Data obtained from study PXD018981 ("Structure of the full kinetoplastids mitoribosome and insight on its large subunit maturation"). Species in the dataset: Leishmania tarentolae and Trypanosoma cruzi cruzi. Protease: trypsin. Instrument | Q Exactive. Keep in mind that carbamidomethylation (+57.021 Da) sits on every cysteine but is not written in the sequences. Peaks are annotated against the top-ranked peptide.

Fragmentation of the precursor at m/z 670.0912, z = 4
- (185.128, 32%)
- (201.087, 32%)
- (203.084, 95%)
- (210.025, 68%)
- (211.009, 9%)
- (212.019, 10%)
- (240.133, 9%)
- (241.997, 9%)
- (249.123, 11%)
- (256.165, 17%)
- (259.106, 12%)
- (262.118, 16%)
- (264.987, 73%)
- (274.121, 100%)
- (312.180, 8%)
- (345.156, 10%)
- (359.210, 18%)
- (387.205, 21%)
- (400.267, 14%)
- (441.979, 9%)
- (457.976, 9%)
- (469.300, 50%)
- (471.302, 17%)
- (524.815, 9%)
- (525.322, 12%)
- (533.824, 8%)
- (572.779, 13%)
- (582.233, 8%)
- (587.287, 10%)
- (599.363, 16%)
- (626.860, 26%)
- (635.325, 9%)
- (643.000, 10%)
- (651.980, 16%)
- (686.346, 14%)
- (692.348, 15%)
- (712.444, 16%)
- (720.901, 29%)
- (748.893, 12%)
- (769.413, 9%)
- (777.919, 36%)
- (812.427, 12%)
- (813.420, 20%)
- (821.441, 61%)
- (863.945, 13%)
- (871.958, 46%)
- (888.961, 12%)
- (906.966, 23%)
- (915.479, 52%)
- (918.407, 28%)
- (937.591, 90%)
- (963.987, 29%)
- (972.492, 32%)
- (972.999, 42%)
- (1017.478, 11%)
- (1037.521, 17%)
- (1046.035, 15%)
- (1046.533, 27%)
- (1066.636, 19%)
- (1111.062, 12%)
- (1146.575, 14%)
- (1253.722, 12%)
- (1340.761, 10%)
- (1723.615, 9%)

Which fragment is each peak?
400.27 = y3 +PKR; 471.30 = y4 +A; 599.36 = y5 +Q; 712.44 = y6 +L; 937.59 = y8 +PK; 469.30 = y8++; 1066.64 = y9 +E; 533.82 = y9++; 626.86 = y10++ +W; 720.90 = y12++ +TS; 777.92 = y13++ +N; 821.44 = y14++ +S; 871.96 = y15++ +T; 915.48 = y16++ +S; 972.49 = y17++ +N; 1046.04 = y18++ +F; 203.08 = b2 +AM; 274.12 = b3 +A; 387.21 = b4 +L; 587.29 = b6 +AE; 524.82 = y9-H2O++; 769.41 = y13-NH3++; 812.43 = y14-H2O++; 906.97 = y16-NH3++; 963.99 = y17-NH3++; 1037.52 = y18-NH3++; 918.41 = b9-NH3; 359.21 = a4; 185.13 = internal-AL; 201.09 = internal-AE; 256.17 = internal-ALA; 262.12 = internal-FN; 973.00 = y17++ M+1; 1046.53 = y18++ M+1

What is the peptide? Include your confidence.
{"AMALAEFNSTSNTSWEPKLQAPKR": "99%"}

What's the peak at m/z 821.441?
Peak at m/z 821.441, assigned y14++: the last 14 residues (SNTSWEPKLQAPKR), charge 2+.

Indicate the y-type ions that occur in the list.
y3, y4, y5, y6, y8, y9, y10, y12, y13, y14, y15, y16, y17 and y18.

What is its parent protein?
Uncharacterized protein (C4B63_31g65, A0A2V2VD20, Trypanosoma cruzi), residues 195 to 218 (not unique: other genes encoding it, 1).

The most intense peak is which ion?
The signal at m/z 274.121 corresponds to b3, namely the first 3 residues (AMA), charge 1+.